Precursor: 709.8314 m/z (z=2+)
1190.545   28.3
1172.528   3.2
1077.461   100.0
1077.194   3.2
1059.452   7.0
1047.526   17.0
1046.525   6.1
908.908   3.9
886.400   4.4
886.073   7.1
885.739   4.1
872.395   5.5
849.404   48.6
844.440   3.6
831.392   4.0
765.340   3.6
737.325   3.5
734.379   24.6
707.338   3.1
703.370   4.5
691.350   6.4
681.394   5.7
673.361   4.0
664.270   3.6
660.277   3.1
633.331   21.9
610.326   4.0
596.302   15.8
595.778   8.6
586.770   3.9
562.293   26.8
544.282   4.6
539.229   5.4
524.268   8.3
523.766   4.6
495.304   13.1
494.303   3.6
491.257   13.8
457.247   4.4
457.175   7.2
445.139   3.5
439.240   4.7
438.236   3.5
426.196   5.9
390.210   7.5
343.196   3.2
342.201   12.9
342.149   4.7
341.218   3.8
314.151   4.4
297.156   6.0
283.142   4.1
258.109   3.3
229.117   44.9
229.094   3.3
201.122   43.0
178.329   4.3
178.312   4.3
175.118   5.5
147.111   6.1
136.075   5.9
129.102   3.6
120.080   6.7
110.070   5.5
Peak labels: [(175.118, "y1 +R"), (390.210, "y3 +SQ"), (491.257, "y4 +T"), (562.293, "y5 +A"), (633.331, "y6 +A"), (734.379, "y7 +T"), (849.404, "y8 +D"), (1077.461, "y9 +C(nem)"), (539.229, "y9^2+"), (1190.545, "y10 +L"), (595.778, "y10^2+"), (229.117, "b2 +DL"), (342.201, "b3 +L"), (544.282, "y5-H2O"), (831.392, "y8-H2O"), (1059.452, "y9-H2O"), (1172.528, "y10-H2O"), (586.770, "y10-H2O^2+"), (201.122, "a2"), (314.151, "int LC(nem)-CO"), (342.149, "int LC(nem)"), (445.139, "int C(nem)DT"), (457.175, "int LC(nem)D")]
Peptide: DLLC(nem)DTAATSQR (99%)
PTMs: N-ethylmaleimide on C4
Formula: C57H95N17O23S
Monoisotopic mass: 1417.6507 Da
Explained intensity: 66%
Measured neutral mass: 1417.648 Da
Order not fixed by the main ion series: D1-L2, S10-Q11

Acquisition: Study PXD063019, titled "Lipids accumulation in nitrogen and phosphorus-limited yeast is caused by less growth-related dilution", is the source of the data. Species listed for the study: Yarrowia lipolytica and Rhodotorula toruloides. Recorded for this sample: strain: IFO0880; material: cells; method: label-free data-dependent acquisition, Orbitrap Fusion Lumos. The protease here was trypsin. Fragment ions were generated by HCD.